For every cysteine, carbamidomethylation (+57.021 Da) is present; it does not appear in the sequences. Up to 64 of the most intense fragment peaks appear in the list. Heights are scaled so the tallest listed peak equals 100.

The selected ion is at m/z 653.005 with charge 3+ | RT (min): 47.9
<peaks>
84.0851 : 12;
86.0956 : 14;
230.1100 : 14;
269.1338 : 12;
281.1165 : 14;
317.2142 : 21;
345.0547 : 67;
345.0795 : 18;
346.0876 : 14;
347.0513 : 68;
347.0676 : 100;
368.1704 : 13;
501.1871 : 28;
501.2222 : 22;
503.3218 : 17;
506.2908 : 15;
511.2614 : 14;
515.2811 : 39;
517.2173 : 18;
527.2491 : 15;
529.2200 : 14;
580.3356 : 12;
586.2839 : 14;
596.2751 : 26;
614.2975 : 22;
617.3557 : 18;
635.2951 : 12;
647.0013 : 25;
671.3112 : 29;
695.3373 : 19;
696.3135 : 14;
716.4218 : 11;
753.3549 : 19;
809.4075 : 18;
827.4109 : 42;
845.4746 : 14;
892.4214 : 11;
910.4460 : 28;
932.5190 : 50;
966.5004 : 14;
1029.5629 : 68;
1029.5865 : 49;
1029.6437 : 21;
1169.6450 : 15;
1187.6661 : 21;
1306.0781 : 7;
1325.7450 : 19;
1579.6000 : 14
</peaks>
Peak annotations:
ion	m/z
L/I immonium	86.0956
y3	317.2142
b5	501.1871
y5	503.3218
y10(2+)	515.2811
int(PSEVN)	527.2491
b6-H2O	596.2751
y6	617.3557
parent-H2O(3+)	647.0013
b7	671.3112
y7	716.4218
b8-NH3	753.3549
y8	845.4746
y9	932.5190
y10	1029.5629
Potential peptides:
#1 PSNSDIGVGTPSEVNSVLGK (confidence 90%)
Modifications: none
Molecular formula: C82H137N23O32
Monoisotopic mass: 1955.9800 Da
Share of listed intensity explained: 34%
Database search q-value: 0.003
Precursor neutral mass: 1955.993 Da
Order not shown by the fragments: P1-D5, I6-G7, V8-T10, S16-V17, L18-K20

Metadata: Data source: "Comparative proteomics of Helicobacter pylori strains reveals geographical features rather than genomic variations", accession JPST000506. Conditions of this sample: organism: Helicobacter pylori. Protein cleavage by trypsin.